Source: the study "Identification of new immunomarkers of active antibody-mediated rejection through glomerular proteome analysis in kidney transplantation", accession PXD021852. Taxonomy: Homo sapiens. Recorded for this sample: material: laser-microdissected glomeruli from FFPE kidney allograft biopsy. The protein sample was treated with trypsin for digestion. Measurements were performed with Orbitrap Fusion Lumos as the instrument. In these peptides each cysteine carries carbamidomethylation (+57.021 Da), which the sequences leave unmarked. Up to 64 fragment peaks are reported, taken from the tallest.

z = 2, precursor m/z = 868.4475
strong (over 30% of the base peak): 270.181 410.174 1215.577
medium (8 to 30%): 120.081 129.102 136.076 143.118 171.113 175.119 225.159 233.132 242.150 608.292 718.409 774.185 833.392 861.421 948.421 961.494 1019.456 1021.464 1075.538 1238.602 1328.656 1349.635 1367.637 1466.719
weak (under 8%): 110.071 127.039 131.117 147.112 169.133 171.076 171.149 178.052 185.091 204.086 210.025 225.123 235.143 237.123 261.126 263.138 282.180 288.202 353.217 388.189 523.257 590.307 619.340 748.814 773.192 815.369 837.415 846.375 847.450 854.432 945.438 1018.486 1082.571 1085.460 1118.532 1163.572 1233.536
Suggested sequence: VAVVT(fo)YNNEVTTEIR (prob. 90%)
PTMs: formylation on T5
Molecular formula: C75H122N20O27
Calculated monoisotopic mass: 1734.8788 Da
Precursor mass error: +0.9 ppm
Explained intensity: 34%
Source protein: Collagen alpha-3(VI) chain (COL6A3, P12111)
Residues: 2445-2459
Organism: Homo sapiens
Neutral mass: 1734.880 Da
Explained peaks: 136.076 -> immonium Y, 143.118 -> a2, 171.113 -> b2, 175.119 -> y1, 270.181 -> b3, 288.202 -> y2, 619.340 -> y5, 718.409 -> y6, 847.450 -> y7, 961.494 -> y8, 1018.486 -> b9, 1075.538 -> y9, 1238.602 -> y10, 1349.635 -> y11-H2O, 1367.637 -> y11, 1466.719 -> y12